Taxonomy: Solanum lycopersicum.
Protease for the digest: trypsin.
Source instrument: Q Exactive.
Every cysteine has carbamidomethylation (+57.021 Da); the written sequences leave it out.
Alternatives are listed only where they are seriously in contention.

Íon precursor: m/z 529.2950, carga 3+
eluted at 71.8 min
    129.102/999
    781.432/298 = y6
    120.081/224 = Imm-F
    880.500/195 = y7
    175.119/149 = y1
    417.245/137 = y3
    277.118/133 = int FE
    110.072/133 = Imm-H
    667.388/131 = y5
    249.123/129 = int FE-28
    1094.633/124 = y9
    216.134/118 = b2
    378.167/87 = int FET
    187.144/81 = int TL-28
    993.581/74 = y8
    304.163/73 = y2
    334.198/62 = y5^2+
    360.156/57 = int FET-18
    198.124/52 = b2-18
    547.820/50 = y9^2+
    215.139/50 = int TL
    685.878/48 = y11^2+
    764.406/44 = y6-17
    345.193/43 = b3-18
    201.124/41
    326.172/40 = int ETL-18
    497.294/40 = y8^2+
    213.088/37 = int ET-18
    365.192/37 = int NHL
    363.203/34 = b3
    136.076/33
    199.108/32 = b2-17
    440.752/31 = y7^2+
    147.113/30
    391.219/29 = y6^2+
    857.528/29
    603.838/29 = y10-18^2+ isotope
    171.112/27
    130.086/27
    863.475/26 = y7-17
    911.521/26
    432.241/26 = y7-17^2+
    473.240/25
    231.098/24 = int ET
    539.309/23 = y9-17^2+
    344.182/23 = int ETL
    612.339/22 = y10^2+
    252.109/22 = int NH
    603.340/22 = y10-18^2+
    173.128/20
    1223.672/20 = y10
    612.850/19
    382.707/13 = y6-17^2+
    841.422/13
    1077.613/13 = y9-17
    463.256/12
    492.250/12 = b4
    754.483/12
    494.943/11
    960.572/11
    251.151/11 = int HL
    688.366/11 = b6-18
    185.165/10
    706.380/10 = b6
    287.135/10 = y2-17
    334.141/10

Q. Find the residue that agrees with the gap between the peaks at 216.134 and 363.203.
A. With a residue mass of 147.068, phenylalanine (F) matches the gap of 147.069.

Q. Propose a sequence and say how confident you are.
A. SKFETLVNHLIER, 99%

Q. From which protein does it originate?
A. Heat shock 70 kDa protein, mitochondrial (LOC101244620, A0A3Q7FBU5), residues 342 to 354.

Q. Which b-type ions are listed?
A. b2, b3, b4 and b6.

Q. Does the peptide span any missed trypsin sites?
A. Missed cleavage count: 1; located after K2.